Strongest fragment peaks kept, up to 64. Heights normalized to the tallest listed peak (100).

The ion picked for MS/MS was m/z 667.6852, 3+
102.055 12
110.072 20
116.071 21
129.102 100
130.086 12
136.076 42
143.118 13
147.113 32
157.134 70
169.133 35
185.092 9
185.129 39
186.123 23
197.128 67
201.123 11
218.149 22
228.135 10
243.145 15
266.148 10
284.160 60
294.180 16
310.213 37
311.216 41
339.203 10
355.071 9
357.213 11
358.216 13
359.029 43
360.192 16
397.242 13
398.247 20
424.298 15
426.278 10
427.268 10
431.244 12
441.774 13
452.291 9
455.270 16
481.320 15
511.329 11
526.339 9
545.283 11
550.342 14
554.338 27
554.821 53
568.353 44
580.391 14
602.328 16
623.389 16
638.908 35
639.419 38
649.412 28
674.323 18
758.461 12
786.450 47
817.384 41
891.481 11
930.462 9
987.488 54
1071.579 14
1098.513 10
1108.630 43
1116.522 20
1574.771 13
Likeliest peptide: LAGGKPVYVEGLE[+14.0157]ENHFK
Estimated confidence: fairly confident
Chemical formula: C92H141N23O27 | Calculated monoisotopic mass: 2000.0367 Da | Precursor mass error: -1.5 ppm | Organism: Bacillus subtilis | Measured neutral mass: 2000.034 Da | Residues the ladder does not order: L1-A2, G3-K5, P6-V7
Fragment ions: y1 147.11, y2 294.18, y3 431.24, y4 545.28, y5 674.32, y6 817.38, y7 930.46, y8 987.49, y9 1116.52, y13 1574.77, b2 185.13, b5 427.27, b7 623.39, b8 786.45, b11 1071.58, y1-H2O 129.10, y1-NH3 130.09, y9-H2O 1098.51, a2 157.13, int GGK 243.15, int PVY 360.19, immonium E 102.06, immonium H 110.07, immonium Y 136.08

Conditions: The sample comes from Bacillus subtilis subsp. subtilis str. 168. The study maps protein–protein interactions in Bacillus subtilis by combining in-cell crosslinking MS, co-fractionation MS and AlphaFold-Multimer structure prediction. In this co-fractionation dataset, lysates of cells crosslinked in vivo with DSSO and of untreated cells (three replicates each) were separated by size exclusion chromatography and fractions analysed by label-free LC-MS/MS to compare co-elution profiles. Recorded for this sample: strain: 168. Digestion was done with trypsin. These spectra were measured on Q Exactive.